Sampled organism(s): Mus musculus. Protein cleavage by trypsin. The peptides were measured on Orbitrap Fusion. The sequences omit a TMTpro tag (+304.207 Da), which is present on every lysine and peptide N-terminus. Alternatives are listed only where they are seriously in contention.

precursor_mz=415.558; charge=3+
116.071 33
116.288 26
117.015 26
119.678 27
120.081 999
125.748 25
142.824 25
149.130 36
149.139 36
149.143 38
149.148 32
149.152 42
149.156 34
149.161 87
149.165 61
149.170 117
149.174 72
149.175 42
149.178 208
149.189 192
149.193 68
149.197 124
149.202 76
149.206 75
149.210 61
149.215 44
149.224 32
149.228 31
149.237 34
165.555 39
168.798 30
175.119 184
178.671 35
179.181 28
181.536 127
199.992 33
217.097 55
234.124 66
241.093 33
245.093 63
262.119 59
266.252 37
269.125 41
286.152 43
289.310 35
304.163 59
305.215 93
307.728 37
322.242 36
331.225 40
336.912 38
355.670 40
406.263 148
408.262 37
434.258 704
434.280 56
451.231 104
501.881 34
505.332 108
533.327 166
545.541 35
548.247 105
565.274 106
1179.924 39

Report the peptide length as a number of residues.
It contains 7 residues.

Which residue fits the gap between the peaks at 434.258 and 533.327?
The spacing of 99.069 matches valine (V), whose residue mass is 99.068.

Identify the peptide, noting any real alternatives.
EVFNFER, 99%

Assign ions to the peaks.
175.119 is y(1)+ | 304.163 is y(2)+ | 451.231 is y(3)+ | 565.274 is y(4)+ | 434.258 is b(1)+ | 533.327 is b(2)+ | 286.152 is y(2)-H2O+ | 548.247 is y(4)-NH3+ | 406.263 is a(1)+ | 505.332 is a(2)+ | 234.124 is internal-FN-CO | 262.119 is internal-FN | 120.081 is immonium F | 305.215 is cleaved tag

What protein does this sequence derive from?
Leucine-rich repeat-containing protein 7 (Lrrc7, Q80TE7), residues 40 to 46.

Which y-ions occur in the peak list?
y1, y2, y3 and y4.

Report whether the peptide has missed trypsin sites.
No.

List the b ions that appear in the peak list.
b1 and b2.